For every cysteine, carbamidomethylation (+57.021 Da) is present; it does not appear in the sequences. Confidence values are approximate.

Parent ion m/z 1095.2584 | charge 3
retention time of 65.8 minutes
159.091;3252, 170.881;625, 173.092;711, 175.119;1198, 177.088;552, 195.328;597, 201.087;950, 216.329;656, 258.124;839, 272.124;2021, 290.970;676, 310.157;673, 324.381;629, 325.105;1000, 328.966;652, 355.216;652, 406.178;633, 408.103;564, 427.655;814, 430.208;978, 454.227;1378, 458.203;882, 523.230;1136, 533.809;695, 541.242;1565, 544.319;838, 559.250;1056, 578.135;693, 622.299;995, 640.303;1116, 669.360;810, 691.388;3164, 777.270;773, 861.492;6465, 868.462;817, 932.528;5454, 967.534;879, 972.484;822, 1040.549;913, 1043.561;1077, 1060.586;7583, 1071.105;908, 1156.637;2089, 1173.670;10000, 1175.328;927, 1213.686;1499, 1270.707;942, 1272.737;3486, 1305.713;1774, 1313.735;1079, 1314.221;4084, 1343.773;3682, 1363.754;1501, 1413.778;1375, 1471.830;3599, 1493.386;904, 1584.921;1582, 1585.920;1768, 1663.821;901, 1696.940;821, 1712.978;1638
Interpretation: EAAWTVSNITAGNQKQIQAVIQAGIFQQLR
Match confidence: 0.99
Mods: none
Formula: C145H235N43O44
Calculated mass: 3282.7473 Da
Explained intensity: 68%
Bond coverage: 17 of 29
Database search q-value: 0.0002
Protein: Importin subunit alpha (Pen, P52295)
Neutral mass: 3282.753 Da
Stretches of unproven order: E1-A2, V6-I9, T10-K15, G24-I25, Q27-L29
Fragment annotation: 159.091 is imm. W | 173.092 is a2 | 175.119 is y1 | 201.087 is b2 | 258.124 is internal AW | 272.124 is b3 | 430.208 is a4 | 458.203 is b4 | 541.242 is b5-H2O | 544.319 is y4 | 559.250 is b5 | 640.303 is b6-H2O | 691.388 is y5 | 861.492 is y7 | 932.528 is y8 | 972.484 is b9 | 1043.561 is y9-NH3 | 1060.586 is y9 | 1156.637 is y21^2 | 1173.670 is y10 | 1272.737 is y11 | 1343.773 is y12 | 1413.778 is y26^2 | 1471.830 is y13 | 1584.921 is y14 | 1585.920 is y14 iso1 | 1712.978 is y15

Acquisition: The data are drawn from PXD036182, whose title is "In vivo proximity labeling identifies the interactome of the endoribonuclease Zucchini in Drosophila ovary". This one is from Drosophila melanogaster. The sample: material: ovary; extract: streptavidin-enriched biotinylated peptides. Protein digestion was performed with trypsin. The fragmentation method was HCD, and the measurements were made on Orbitrap Eclipse.